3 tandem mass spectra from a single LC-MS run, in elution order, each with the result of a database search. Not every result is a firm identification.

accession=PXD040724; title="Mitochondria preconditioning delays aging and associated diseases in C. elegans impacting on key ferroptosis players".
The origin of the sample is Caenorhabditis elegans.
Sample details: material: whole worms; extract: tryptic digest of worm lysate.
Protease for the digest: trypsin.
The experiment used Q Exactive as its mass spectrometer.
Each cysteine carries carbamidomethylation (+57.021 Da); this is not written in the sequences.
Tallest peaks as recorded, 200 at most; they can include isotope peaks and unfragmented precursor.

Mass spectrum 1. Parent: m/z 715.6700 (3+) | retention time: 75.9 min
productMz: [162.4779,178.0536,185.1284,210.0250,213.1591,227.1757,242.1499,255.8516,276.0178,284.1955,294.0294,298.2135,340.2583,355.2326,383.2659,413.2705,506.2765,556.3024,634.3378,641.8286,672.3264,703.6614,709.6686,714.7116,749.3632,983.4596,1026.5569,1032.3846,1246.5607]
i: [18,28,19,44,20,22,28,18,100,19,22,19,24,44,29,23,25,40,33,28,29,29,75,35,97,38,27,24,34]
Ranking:
1. ESETRKPAFDSFDQSIMR picked at isotope +1 (0.60)
Peak assignments: y4 506.2765, y5 634.3378, y17³⁺ 672.3264, precursor-NH3³⁺ 709.6686, y6 749.3632, y8 983.4596

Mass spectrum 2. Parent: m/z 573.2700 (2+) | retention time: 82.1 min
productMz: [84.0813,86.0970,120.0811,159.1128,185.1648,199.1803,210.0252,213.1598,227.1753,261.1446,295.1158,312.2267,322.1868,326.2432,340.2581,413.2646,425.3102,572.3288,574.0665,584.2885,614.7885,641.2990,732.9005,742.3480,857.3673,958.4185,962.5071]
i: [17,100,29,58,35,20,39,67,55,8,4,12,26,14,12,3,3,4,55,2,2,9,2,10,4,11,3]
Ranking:
1. SVTDTGFDFR picked at isotope +1 (0.95)
Elemental formula: C50H73N13O18 | Residues the ladder does not order: S1-V2, F7-D8, F9-R10
Peak assignments: imm. F 120.0811, a2 159.1128, y2 322.1868, y4 584.2885, y5 641.2990, y6 742.3480, y7 857.3673, y8 958.4185

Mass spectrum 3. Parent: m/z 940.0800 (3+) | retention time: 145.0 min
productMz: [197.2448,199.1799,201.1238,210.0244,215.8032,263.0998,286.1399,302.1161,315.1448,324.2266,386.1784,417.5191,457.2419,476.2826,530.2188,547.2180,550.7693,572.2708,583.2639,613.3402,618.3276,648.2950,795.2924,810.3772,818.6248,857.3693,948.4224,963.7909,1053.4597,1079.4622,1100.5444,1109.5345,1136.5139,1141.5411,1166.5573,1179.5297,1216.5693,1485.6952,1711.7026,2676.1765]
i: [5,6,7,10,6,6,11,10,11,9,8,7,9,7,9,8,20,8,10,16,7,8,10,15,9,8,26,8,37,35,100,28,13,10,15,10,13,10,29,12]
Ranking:
1. LGDCTLFDAIDDDAEINEHTDFYK picked at isotope +1 (0.90)
Elemental formula: C122H177N29O46S | Residues the ladder does not order: L1-D3, C4-T5, F7-D8, A9-I10, D11-A14, N17-E18, H19-T20, F22-K24
Peak assignments: b3 286.1399, y3 457.2419, b5 547.2180, y4 572.2708, y10²⁺ 648.2950, y6 810.3772, y16²⁺ 948.4224, y8 1053.4597, y18²⁺ 1079.4622, y9 1166.5573, y14 1711.7026